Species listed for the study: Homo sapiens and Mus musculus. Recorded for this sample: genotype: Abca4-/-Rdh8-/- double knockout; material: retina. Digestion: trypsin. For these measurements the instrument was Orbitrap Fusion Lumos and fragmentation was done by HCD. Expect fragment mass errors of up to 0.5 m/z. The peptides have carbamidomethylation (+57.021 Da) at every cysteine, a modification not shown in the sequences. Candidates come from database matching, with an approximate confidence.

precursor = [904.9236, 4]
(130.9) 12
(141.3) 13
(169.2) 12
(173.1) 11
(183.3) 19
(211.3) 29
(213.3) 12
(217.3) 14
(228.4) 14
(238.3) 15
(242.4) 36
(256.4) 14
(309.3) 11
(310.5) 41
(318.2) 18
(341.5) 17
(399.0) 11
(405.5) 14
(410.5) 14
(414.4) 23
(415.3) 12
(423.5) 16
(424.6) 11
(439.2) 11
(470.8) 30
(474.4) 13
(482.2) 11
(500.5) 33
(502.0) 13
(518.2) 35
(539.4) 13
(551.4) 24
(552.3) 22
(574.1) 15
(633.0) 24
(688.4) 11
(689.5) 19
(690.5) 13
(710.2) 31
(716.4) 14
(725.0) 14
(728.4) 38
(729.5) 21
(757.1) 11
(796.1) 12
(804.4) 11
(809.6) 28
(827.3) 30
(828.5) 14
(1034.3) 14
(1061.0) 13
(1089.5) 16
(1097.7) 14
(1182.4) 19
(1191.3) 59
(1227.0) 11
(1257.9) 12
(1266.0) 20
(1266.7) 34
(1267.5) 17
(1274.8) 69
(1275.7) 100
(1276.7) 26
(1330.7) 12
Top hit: EATDTPIVIQPASATETTQLTADSHPSYHTDGFN selected as M+1
Match confidence: 0.45
Also possible: none found
Identified fragments:
(130.9) 12 [n/a]
(141.3) 13 [n/a]
(169.2) 12 [n/a]
(173.1) 11 [a2]
(183.3) 19 [n/a]
(211.3) 29 [n/a]
(213.3) 12 [n/a]
(217.3) 14 [n/a]
(228.4) 14 [n/a]
(238.3) 15 [n/a]
(242.4) 36 [n/a]
(256.4) 14 [n/a]
(309.3) 11 [n/a]
(310.5) 41 [n/a]
(318.2) 18 [n/a]
(341.5) 17 [n/a]
(399.0) 11 [n/a]
(405.5) 14 [n/a]
(410.5) 14 [n/a]
(414.4) 23 [n/a]
(415.3) 12 [n/a]
(423.5) 16 [n/a]
(424.6) 11 [n/a]
(439.2) 11 [n/a]
(470.8) 30 [y8²⁺ or b9²⁺]
(474.4) 13 [n/a]
(482.2) 11 [n/a]
(500.5) 33 [n/a]
(502.0) 13 [n/a]
(518.2) 35 [b5]
(539.4) 13 [n/a]
(551.4) 24 [n/a]
(552.3) 22 [n/a]
(574.1) 15 [n/a]
(633.0) 24 [n/a]
(688.4) 11 [n/a]
(689.5) 19 [n/a]
(690.5) 13 [n/a]
(710.2) 31 [b7-H2O]
(716.4) 14 [n/a]
(725.0) 14 [n/a]
(728.4) 38 [b7]
(729.5) 21 [b7 isotope]
(757.1) 11 [n/a]
(796.1) 12 [n/a]
(804.4) 11 [n/a]
(809.6) 28 [n/a]
(827.3) 30 [b8]
(828.5) 14 [n/a]
(1034.3) 14 [n/a]
(1061.0) 13 [y19²⁺]
(1089.5) 16 [n/a]
(1097.7) 14 [n/a]
(1182.4) 19 [n/a]
(1191.3) 59 [n/a]
(1227.0) 11 [n/a]
(1257.9) 12 [n/a]
(1266.0) 20 [n/a]
(1266.7) 34 [n/a]
(1267.5) 17 [n/a]
(1274.8) 69 [y24²⁺]
(1275.7) 100 [n/a]
(1276.7) 26 [n/a]
(1330.7) 12 [n/a]